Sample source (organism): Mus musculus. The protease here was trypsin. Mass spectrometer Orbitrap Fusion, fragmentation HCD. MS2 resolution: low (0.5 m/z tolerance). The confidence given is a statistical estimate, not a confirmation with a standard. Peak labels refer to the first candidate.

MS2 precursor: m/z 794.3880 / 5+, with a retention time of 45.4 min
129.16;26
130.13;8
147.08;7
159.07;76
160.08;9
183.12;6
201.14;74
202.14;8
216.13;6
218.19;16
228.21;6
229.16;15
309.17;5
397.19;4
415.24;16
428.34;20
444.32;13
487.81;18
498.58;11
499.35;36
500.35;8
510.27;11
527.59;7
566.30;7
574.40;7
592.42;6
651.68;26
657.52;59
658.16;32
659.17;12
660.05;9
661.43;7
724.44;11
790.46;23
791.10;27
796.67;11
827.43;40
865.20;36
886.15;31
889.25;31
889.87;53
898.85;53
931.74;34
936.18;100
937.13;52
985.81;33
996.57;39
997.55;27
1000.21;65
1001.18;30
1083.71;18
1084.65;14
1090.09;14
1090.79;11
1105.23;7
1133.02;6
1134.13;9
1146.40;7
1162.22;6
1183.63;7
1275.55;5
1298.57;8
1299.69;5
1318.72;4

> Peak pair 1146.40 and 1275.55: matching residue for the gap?
The spacing of 129.15 matches glutamate (E), whose residue mass is 129.04.

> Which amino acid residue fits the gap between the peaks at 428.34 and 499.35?
The observed gap, 71.01, agrees with the residue mass of alanine (A), 71.04.

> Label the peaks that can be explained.
147.08 y1
218.19 y2
428.34 y4
499.35 y5
996.57 y10
1083.71 y11
985.81 y20++
657.52 y20+++
827.43 y25+++
865.20 y26+++
898.85 y27+++
1090.09 y32+++
229.16 b2
415.24 b3
1146.40 b10
1275.55 b11
936.18 b17++
1000.21 b18++
129.16 y1-H2O
397.19 b3-H2O
201.14 a2
791.10 precursor-H2O^5
159.07 immonium W
500.35 y5 iso1
997.55 y10 iso1
1084.65 y11 iso1

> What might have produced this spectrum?
DLWASKSDNEETLGRPAQPPNAGESPHSPGVEDAPIAK (99%)

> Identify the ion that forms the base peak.
The peak at m/z 936.18 is the ion b17++, which here means the first 17 residues (DLWASKSDNEETLGRPA), charge 2+.

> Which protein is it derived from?
LIM domain and actin-binding protein 1 (Lima1, Q9ERG0), residues 461 to 498.

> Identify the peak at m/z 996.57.
The peak at m/z 996.57 belongs to y10, i.e. the last 10 residues (PGVEDAPIAK), charge 1+.

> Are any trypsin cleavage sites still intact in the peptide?
Count: 1. Location: after K6.